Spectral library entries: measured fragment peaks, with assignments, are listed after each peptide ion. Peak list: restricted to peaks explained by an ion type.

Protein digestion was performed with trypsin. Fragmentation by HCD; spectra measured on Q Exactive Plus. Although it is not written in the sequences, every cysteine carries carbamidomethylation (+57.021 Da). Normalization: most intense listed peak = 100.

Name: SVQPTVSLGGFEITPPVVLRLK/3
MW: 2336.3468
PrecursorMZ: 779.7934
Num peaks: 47
169.132 3 int(PV-CO)
171.112 9 int(LG)
173.127 8 int(TV-CO)
181.096 11 int(PT-H2O)
185.164 4 int(VL-CO)
187.106 34 b2
187.142 5 int(IT-CO)
197.126 4 int(PV)
199.106 9 int(PT)
201.122 7 int(TV)
213.158 3 int(VL)
215.137 4 int(IT)
228.133 5 int(VQ)
277.116 3 int(FE)
280.163 8 int(PTV-H2O)
298.174 5 int(PTV)
315.164 19 b3
385.204 9 int(PTVS)
391.158 3 int(GGFE)
412.787 8 y7²⁺
416.296 4 y3
461.312 41 y8²⁺
496.234 4 b5-NH3
511.841 3 y9²⁺
529.376 5 y4
594.323 4 b6-H2O
612.331 4 b6
628.445 8 y5
727.517 4 y6
819.998 3 y15²⁺
824.565 22 y7
863.518 7 y16²⁺
904.594 4 y8-NH3
921.617 100 y8
1003.092 3 y19-H2O²⁺
1003.582 5 y19-NH3²⁺
1012.092 25 y19²⁺
1022.664 40 y9
1067.109 4 y20-H2O²⁺
1067.612 8 y20-NH3²⁺
1135.750 15 y10
1264.792 15 y11
1411.866 6 y12
1468.874 8 y13
1525.899 24 y14
1638.986 7 y15
1726.022 7 y16
Confidence in the match: 0.99

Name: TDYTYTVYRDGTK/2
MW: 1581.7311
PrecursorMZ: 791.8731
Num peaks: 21
129.101 29 y1-H2O
130.086 10 y1-NH3
136.075 100 imm. Y
147.113 17 y1
189.086 19 a2
201.122 13 int(TV)
217.081 34 b2
237.125 17 int(YT-CO)
265.119 12 int(YT)
305.182 34 y3
380.144 20 b3
481.192 15 b4
602.301 21 y10²⁺
683.833 17 y11²⁺
684.333 17 y11²⁺ 13C
739.375 29 y6
838.441 23 y7
939.492 59 y8
1102.544 51 y9
1203.603 39 y10
1278.577 18 b10
Confidence in the match: 0.99